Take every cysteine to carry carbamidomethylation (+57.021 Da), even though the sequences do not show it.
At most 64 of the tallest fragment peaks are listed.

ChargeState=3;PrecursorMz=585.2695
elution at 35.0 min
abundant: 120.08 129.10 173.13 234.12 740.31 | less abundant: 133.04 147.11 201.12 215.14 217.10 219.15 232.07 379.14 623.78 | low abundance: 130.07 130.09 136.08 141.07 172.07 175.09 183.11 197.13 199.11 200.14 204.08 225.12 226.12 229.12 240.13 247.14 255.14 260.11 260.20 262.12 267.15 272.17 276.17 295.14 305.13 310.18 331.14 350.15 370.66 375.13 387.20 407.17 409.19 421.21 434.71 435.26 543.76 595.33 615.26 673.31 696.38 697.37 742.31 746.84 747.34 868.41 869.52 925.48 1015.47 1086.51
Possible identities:
* NFFVCAFKPD(-h2o)GGCPR, fairly high, 85%
Formula: C79H112N22O20S2
Theoretical neutral mass: 1752.7865 Da
Intensity explained: 56%
Bond coverage: 8 of 14
Source protein: Lectin (LOC106597314, A0A1S3QVR5)
Protein's organism: Salmo salar
Fragment matches: 120.08 (Imm-F), 133.04 (Imm-C(cam)), 204.08 (internal CA-CO), 219.15 (internal FV-CO), 232.07 (internal CA), 234.12 (a2), 247.14 (internal FV), 255.14 (y2-NH3), 260.11 (internal VC), 262.12 (b2), 267.15 (internal FF-CO), 272.17 (y2), 276.17 (internal FK), 295.14 (internal FF), 331.14 (internal VCA), 370.66 (y7++), 379.14 (internal CAF), 407.17 (internal FVC), 409.19 (b3), 434.71 (y8++), 543.76 (y10++), 615.26 (y11-NH3++), 623.78 (y11++), 673.31 (y12++), 740.31 (y7), 746.84 (y13++), 747.34 (y13++ 13C), 868.41 (y8), 1015.47 (y9), 1086.51 (y10)

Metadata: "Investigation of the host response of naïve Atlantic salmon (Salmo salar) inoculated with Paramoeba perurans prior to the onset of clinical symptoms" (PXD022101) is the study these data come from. The specimen is from Salmo salar. The sample: material: blood serum. The digest was prepared with trypsin. The spectra come from Q Exactive, and fragmentation was by HCD.